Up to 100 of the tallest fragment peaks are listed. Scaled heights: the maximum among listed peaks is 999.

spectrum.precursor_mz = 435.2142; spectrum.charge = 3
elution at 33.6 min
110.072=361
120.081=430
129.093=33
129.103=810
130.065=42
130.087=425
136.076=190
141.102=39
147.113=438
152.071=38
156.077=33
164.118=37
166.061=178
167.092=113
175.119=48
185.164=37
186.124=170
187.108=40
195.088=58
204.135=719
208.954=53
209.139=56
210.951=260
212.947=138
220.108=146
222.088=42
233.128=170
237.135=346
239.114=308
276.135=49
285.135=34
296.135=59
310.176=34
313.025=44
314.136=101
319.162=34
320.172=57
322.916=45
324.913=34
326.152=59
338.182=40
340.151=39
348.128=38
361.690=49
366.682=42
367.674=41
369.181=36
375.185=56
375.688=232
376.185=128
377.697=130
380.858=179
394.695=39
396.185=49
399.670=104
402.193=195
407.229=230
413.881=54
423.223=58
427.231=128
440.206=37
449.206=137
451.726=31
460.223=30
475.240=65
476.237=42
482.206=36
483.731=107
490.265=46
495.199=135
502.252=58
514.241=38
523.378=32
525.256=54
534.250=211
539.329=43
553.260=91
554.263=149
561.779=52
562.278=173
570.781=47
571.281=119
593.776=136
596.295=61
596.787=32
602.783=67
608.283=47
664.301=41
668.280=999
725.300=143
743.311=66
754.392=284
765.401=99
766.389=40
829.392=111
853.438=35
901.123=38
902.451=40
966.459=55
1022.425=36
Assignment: VHTHFQM[Oxidation]PYK
Conf.: 99%
Other candidates: none close
Modifications: oxidation on M7
Molecular formula: C60H86N16O15S
Theoretical neutral mass: 1302.6179 Da
Error: +2.2 ppm
Matched intensity: 43%
Protein: Dihydropyrimidinase-related protein 3 (DPYSL3, Q14195)
Location: 72-81
Order not shown by the fragments: F5-Q6
Marked peaks: Imm-H = 110.072, Imm-F = 120.081, y1-H2O = 129.103, y1-NH3 = 130.087, Imm-Y = 136.076, y1 = 147.113, a2 = 209.139, b2 = 237.135, y2 = 310.176, b3-H2O = 320.172, b3 = 338.182, b6-H2O 2+ = 366.682, b6 2+ = 375.688, y9 3+ = 402.193, y3 = 407.229, parent-CH4SO 3+ = 413.881, b7-H2O 2+ = 440.206, b7 2+ = 449.206, b4 = 475.240, y7 2+ = 483.731, y4-CH4SO = 490.265, y8-CH4SO 2+ = 502.252, internal THFQ = 514.241, y8 2+ = 534.250, y4 = 554.263, y9-CH4SO 2+ = 570.781, y9-H2O 2+ = 593.776, y9 2+ = 602.783, y6 = 829.392, y7-CH4SO = 902.451, y7 = 966.459

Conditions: The biological material was derived from Homo sapiens. The peptide ions were fragmented by HCD.